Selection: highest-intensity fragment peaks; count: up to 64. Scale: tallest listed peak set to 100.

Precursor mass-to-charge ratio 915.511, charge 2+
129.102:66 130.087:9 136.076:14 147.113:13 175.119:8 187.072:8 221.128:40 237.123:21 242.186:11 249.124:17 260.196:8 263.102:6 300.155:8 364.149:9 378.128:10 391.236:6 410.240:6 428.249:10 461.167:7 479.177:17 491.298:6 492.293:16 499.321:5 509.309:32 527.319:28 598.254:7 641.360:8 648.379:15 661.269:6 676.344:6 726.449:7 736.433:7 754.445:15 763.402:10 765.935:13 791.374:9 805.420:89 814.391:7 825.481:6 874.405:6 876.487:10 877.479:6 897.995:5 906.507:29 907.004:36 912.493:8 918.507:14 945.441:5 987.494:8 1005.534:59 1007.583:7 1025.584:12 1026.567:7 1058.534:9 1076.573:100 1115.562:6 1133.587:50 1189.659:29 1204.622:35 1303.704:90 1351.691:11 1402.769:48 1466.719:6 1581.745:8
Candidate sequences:
  EGLKVNIASIPSEGLFR, probability 50%
  EGLKVNIASIPSEGIFR, probability 50%
I/L variants: identical fragment masses.
Observed mass: 1829.007 Da
Ions assigned, assuming the first:
mz,ion
175.119,y1+
492.293,y4+
805.420,y7+
918.507,y8+
1005.534,y9+
1076.573,y10+
1189.659,y11+
1303.704,y12+
1402.769,y13+
765.935,y14++
187.072,b2+
300.155,b3+
428.249,b4+
527.319,b5+
641.360,b6+
754.445,b7+
825.481,b8+
410.240,b4-H2O+
509.309,b5-H2O+
736.433,b7-H2O+
1007.583,b10-H2O+
499.321,a5+
726.449,a7+
906.507,prec-H2O++
907.004,prec-NH3++
242.186,int(LK)
Probable second peptide in the scan: TFDDFAGAEIDKEMLK/2 at m/z 915.43, with y1+ 147.113, b2+ 249.124, y2+ 260.196, b3+ 364.149, y3+ 391.236, b4+ 479.177, y5+ 648.379, y6+ 763.402, y7+ 876.487, y10+ 1133.587, y11+ 1204.622, y12+ 1351.691, y13+ 1466.719, y14+ 1581.745

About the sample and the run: Organism of origin: Maribacter sp. MAR_2009_72. Recorded for this sample: strain: MAR_2009_72 (DSM 29384); material: cells; medium: HaHa_100V with 0.3 g/L casamino acids; treatment: galactose; dose: 2 g/L; time: harvest at OD600 0.25. Peptides were generated by digestion with trypsin. Setup: Q Exactive HF, HCD.